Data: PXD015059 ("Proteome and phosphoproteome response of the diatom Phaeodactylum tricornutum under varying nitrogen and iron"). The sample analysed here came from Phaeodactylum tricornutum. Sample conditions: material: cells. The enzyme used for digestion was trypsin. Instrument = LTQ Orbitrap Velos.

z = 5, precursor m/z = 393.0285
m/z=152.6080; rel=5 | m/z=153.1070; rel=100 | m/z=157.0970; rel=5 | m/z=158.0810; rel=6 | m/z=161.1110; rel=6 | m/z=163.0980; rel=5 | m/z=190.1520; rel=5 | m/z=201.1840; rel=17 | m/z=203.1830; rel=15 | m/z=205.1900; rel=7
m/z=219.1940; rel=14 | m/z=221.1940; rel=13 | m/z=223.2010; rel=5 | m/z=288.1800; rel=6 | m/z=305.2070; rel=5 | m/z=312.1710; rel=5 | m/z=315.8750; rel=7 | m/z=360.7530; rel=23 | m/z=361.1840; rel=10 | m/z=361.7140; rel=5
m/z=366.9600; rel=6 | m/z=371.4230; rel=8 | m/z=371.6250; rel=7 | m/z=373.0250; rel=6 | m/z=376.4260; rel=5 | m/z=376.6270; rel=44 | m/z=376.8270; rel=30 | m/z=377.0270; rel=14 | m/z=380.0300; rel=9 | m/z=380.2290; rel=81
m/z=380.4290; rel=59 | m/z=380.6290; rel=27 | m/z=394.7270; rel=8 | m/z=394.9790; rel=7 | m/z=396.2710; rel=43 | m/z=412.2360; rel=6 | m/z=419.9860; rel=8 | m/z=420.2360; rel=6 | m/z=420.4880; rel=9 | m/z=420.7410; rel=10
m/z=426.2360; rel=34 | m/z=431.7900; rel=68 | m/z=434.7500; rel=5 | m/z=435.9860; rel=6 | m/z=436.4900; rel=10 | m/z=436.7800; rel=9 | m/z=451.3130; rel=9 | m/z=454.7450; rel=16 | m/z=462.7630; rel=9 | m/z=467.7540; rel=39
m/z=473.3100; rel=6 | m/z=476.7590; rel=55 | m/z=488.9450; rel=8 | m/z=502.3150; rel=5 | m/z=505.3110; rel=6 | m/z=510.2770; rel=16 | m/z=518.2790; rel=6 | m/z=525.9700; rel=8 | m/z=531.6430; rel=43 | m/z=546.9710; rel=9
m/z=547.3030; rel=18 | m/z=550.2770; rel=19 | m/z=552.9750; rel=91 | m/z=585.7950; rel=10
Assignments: 451.3130 (y1), 360.7530 (y3²⁺), 396.2710 (y4²⁺), 431.7900 (y5²⁺), 505.3110 (y6²⁺), 288.1800 (b2²⁺), 361.7140 (b3²⁺), 426.2360 (b4²⁺), 476.7590 (b5²⁺), 550.2770 (b6²⁺), 585.7950 (b7²⁺), 473.3100 (y6-CH4SO²⁺), 467.7540 (b5-H2O²⁺), 380.2290 (prec-CH4SO⁵⁺), 380.4290 (prec-CH4SO⁵⁺ iso1), 380.6290 (prec-CH4SO⁵⁺ iso2)
Top hit: [iTRAQ8plex]-NRFETM[Oxidation]AALRK[iTRAQ8plex]
ID confidence: firm, 99%
Other possibilities: -
Mods: an iTRAQ 8-plex tag on the N-terminus, oxidation on M6 and an iTRAQ 8-plex tag on K11; Molecular formula: C71[13C]14H145N25[15N]2O23S; Monoisotopic mass: 1960.1138 Da; Precursor mass error: -3.9 ppm; Intensity explained: 42%; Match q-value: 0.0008; Organism: Phaeodactylum tricornutum; Order not fixed by the main ion series: N1-R2, L9-R10